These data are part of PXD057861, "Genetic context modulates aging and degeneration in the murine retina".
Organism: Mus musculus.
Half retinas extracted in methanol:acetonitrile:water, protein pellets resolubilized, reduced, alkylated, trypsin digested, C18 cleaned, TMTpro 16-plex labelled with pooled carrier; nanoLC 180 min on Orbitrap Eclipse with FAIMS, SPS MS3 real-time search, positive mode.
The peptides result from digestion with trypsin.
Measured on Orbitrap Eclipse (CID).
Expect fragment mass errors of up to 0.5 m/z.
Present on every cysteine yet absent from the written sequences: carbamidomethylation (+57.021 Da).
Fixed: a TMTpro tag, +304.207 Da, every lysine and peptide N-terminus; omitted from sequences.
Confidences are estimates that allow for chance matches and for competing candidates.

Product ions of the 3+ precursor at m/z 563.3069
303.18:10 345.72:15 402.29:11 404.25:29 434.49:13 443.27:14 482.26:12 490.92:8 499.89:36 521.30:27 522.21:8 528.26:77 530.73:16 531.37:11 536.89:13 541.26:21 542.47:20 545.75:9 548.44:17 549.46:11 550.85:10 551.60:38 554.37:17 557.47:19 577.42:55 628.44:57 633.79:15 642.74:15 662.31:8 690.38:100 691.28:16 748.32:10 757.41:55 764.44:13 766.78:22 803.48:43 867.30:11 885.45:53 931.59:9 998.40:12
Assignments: y2 +QR (303.18), y3 +T (404.25), y4 +H (541.26), y5 +S (628.44), y7 +QE (885.45), y7 2+ (443.27), y8 +I (998.40), y8 2+ (499.89), b3 +SQG (577.42), b4 +I (690.38), b5 +I (803.48), b6 +Q (931.59), b7 2+ +E (530.73), b9 2+ +SH (642.74), y8-H2O 2+ (490.92), y6 or b11 2+ (757.41), parent-H2O 3+ (557.47), b4 M+1 (691.28)
Peptide candidates:
#1 SQGIIQESHTQR, confident, 99%
PTMs: only the fixed ones
Theoretical neutral mass: 1686.8974 Da
Error: +0.9 ppm
Intensity explained: 59%
Protein: Nesprin-1 (Syne1, Q6ZWR6)
Protein positions: 5080-5091